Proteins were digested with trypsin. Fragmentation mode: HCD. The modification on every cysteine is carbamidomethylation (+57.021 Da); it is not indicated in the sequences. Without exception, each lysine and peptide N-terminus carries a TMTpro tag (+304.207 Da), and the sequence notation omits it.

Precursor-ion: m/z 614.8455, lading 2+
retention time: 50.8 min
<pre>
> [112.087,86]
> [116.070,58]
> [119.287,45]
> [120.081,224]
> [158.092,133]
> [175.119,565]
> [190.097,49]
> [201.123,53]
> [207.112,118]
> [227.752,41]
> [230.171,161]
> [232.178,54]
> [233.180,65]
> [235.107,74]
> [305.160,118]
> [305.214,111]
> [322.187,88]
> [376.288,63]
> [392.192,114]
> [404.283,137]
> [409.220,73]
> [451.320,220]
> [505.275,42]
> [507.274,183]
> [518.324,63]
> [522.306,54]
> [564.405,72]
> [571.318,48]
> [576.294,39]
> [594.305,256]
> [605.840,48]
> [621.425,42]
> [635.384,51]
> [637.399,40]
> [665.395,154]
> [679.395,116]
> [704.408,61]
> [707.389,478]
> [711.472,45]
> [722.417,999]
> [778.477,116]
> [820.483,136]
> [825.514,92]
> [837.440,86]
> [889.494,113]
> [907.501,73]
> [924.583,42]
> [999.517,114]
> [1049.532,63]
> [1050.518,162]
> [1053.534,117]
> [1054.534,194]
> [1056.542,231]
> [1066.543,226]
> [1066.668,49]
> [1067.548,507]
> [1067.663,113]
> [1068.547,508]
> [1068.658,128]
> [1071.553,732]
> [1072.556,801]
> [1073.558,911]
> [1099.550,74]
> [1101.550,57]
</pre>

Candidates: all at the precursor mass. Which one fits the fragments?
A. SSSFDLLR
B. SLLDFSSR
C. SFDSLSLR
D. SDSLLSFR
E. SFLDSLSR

D

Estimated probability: 99%
Peak annotations:
mz,ion
175.119,y1
322.187,y2
409.220,y3
522.306,y4
635.384,y5
722.417,y6
837.440,y7
507.274,b2
594.305,b3
707.389,b4
820.483,b5
907.501,b6
158.092,y1-NH3
305.160,y2-NH3
392.192,y3-NH3
505.275,y4-NH3
704.408,y6-H2O
576.294,b3-H2O
889.494,b6-H2O
679.395,a4
605.840,precursor-H2O²⁺
112.087,imm(R-NH3)
120.081,imm(F)
305.214,whole tag